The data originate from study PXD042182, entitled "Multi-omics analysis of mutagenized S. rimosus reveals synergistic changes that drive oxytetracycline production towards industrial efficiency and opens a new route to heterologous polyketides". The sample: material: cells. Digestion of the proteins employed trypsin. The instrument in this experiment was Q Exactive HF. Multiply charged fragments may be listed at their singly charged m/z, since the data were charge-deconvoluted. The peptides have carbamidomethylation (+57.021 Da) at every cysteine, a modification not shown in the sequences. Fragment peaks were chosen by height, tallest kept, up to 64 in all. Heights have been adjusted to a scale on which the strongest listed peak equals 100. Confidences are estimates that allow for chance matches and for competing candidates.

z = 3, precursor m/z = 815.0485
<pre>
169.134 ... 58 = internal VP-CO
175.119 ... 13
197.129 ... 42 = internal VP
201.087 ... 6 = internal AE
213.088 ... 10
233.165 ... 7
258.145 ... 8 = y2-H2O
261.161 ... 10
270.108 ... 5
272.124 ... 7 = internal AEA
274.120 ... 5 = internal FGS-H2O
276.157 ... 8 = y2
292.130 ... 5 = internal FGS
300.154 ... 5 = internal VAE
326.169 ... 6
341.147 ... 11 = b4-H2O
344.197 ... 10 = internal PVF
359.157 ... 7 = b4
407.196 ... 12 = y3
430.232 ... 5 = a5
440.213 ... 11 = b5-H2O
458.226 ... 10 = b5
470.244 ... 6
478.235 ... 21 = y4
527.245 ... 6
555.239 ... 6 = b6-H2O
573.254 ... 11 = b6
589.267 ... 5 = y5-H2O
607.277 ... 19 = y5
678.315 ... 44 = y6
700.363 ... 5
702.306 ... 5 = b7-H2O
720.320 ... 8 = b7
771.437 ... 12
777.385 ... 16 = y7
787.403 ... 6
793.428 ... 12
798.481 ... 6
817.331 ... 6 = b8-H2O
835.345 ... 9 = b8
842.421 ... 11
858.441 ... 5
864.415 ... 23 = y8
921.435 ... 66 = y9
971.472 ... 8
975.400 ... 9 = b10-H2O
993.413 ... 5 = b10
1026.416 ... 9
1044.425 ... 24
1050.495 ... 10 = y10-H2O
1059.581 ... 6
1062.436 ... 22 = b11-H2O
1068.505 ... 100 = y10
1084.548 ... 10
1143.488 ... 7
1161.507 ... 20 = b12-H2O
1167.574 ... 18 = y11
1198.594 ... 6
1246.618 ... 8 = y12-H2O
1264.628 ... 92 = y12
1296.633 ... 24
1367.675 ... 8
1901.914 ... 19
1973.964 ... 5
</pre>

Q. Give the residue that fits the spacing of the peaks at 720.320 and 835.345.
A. They sit 115.025 apart, and that matches aspartate (D) (residue mass 115.027).

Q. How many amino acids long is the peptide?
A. Number of residues: 24.

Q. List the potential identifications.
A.
1. AGTEVDFDGTSVPVFGSVAEAMEK: 99%

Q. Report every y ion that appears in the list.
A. y2, y3, y4, y5, y6, y7, y8, y9, y10, y11 and y12.